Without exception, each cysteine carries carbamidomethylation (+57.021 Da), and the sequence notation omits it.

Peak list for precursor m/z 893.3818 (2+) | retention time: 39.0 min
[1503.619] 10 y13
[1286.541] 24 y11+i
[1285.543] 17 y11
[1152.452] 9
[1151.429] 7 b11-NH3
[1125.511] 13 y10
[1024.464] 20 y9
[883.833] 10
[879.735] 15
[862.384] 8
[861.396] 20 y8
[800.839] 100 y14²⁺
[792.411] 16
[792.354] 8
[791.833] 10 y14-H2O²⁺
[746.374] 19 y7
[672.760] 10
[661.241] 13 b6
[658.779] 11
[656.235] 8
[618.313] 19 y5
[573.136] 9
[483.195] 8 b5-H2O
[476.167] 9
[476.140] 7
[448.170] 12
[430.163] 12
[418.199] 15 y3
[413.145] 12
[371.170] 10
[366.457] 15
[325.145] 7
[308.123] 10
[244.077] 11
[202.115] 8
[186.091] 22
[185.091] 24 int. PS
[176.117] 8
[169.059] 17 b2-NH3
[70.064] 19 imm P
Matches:
#1 ANPSMCTYDGASINER, almost certain, 99%
Mods: only the fixed ones; Monoisotopic mass: 1784.7458 Da; Precursor error: +1.8 ppm; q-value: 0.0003; Stretches of unproven order: A1-N2, S4-M5, G10-A11, S12-I13, N14-R16

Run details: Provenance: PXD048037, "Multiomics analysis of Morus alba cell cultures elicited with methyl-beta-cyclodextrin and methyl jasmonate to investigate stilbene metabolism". Sample: Morus alba. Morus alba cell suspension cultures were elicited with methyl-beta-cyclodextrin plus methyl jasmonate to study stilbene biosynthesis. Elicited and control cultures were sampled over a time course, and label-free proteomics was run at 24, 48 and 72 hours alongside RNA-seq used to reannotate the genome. The sample: material: suspension culture cells; extract: total protein, phenol extraction, tryptic digest. The protease used was trypsin. Measured on 6550 iFunnel Q-TOF LC/MS (CID).